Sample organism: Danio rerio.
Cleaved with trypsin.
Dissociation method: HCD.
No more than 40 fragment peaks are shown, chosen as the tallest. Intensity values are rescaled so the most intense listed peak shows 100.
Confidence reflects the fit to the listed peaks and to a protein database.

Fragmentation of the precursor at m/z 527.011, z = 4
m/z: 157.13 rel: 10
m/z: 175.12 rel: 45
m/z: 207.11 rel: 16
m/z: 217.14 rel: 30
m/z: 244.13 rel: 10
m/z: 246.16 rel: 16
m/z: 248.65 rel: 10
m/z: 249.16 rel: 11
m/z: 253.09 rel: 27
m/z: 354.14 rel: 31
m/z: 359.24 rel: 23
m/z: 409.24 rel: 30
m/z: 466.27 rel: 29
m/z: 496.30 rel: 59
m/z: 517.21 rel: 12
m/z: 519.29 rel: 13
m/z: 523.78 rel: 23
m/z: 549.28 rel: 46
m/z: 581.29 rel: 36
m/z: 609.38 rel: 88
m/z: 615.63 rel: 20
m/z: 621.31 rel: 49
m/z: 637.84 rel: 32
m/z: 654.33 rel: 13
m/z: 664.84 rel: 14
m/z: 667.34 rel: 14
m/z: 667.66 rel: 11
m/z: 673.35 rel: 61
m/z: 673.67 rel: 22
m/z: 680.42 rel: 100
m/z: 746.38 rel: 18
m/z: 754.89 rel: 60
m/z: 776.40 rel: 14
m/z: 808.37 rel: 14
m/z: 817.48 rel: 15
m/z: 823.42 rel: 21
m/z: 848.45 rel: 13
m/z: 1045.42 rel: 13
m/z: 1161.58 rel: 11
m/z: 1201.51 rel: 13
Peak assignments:
175.12 y1
244.13 b3
246.16 y2
248.65 y4^2
253.09 int DH
354.14 int TDH
359.24 y3
409.24 y7^2
466.27 y8^2
496.30 y4
517.21 int TDHY
523.78 y9^2
549.28 y14^3
581.29 y10^2
609.38 y5
621.31 y16^3
637.84 y11^2
654.33 y17^3
664.84 y12-NH3^2
673.35 y12^2
680.42 y6
746.38 y13-NH3^2
754.89 y13^2
817.48 y7
823.42 y14^2
1161.58 y10
Candidates, best first:
1) SGVTDHYALDDNHALHLAR (99%)
Mods: none | Theoretical neutral mass: 2104.0086 Da | Intensity explained: 80% | Cleavages seen: 16 of 18 | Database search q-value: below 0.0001 | Protein: Methylcrotonoyl-CoA carboxylase beta chain, mitochondrial (mccc2, Q6NWI5) | Protein positions: 273-291 | Organism: Danio rerio | Precursor neutral mass: 2104.015 Da